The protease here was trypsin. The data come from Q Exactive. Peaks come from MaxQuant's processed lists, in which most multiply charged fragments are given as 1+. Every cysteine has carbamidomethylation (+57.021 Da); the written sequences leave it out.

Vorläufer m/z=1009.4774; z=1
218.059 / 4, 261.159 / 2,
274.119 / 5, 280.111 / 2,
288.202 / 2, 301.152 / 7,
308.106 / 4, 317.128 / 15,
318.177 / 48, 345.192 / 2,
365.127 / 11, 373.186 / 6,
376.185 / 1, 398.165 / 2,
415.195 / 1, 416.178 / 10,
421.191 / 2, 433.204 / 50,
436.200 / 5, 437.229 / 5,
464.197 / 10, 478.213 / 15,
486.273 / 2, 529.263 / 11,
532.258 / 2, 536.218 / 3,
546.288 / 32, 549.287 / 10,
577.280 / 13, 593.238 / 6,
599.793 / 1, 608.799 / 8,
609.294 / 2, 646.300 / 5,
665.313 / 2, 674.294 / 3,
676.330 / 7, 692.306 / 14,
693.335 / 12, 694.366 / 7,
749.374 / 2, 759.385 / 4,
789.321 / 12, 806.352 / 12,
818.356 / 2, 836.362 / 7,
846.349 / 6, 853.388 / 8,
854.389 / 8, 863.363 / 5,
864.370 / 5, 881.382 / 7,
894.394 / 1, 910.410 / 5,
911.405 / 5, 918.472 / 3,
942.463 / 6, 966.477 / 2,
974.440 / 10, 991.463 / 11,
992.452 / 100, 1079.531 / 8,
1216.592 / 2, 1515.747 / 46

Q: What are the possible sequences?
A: VGCFLDNGK
Estimated probability: 99%

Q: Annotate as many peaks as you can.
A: 318.177 (y3) | 433.204 (y4) | 546.288 (y5) | 853.388 (y7) | 910.410 (y8) | 317.128 (b3) | 464.197 (b4) | 577.280 (b5) | 692.306 (b6) | 806.352 (b7) | 863.363 (b8) | 415.195 (y4-H2O) | 416.178 (y4-NH3) | 529.263 (y5-NH3) | 676.330 (y6-NH3) | 836.362 (y7-NH3) | 674.294 (b6-H2O) | 789.321 (b7-NH3) | 846.349 (b8-NH3) | 436.200 (a4) | 549.287 (a5) | 991.463 (p-H2O) | 992.452 (p-NH3) | 218.059 (internal GC) | 261.159 (internal FL) | 280.111 (internal CF-CO) | 308.106 (internal CF) | 365.127 (internal GCF) | 376.185 (internal FLD) | 421.191 (internal CFL) | 478.213 (internal GCFL) | 536.218 (internal CFLD) | 854.389 (y7 isotope) | 864.370 (b8 isotope) | 911.405 (y8 isotope)

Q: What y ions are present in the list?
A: y3, y4, y5, y7 and y8.

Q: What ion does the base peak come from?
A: The signal at m/z 992.452 corresponds to p-NH3, namely the whole peptide after loss of ammonia.

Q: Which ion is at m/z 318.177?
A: The m/z 318.177 peak is y3, meaning the last 3 residues (NGK), charge 1+.